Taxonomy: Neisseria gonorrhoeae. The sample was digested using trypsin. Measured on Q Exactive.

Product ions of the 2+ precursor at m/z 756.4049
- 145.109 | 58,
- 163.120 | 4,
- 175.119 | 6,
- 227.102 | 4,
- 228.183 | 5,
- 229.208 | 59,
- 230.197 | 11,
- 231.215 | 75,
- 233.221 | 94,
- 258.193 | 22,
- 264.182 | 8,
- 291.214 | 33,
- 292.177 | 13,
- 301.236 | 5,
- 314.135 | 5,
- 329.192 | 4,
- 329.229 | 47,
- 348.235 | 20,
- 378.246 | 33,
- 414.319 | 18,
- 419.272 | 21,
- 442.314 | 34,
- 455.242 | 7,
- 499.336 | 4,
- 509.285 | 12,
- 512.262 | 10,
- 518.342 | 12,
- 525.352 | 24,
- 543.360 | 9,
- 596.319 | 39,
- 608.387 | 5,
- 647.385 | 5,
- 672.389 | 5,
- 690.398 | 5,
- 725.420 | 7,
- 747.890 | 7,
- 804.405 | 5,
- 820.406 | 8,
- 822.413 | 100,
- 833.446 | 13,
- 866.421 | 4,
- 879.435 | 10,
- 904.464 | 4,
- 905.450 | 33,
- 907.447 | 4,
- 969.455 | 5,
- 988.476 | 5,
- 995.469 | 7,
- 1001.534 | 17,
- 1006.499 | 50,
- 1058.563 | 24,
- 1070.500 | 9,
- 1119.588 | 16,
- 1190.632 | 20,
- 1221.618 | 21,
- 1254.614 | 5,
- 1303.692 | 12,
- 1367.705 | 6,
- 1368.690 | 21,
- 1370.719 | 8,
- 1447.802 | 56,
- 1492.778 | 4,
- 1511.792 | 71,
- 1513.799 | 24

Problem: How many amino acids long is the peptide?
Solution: The peptide is 11 residues long.

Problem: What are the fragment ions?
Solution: 291.214 y1, 378.246 y2, 509.285 y3, 596.319 y4, 822.413 y6, 969.455 y7, 1070.500 y8, 1254.614 y10, 258.193 b1, 329.229 b2, 442.314 b3, 543.360 b4, 690.398 b5, 804.405 y6-H2O, 905.450 y7-CH4SO, 1006.499 y8-CH4SO, 1119.588 y9-CH4SO, 525.352 b4-H2O, 672.389 b5-H2O, 230.197 a1, 301.236 a2, 414.319 a3, 747.890 prec-NH3²⁺, 314.135 internal PES, 145.109 tag ion

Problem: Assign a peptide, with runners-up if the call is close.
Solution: [iTRAQ4plex]-LAITM[Oxidation]PESMSK[iTRAQ4plex] - 0.99

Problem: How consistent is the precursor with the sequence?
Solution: Theory gives m/z 756.4062; the error is then -1.7 ppm.

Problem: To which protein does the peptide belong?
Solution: Cysteine synthase (cysK, A0AAX2BZU2), residues 90 to 100.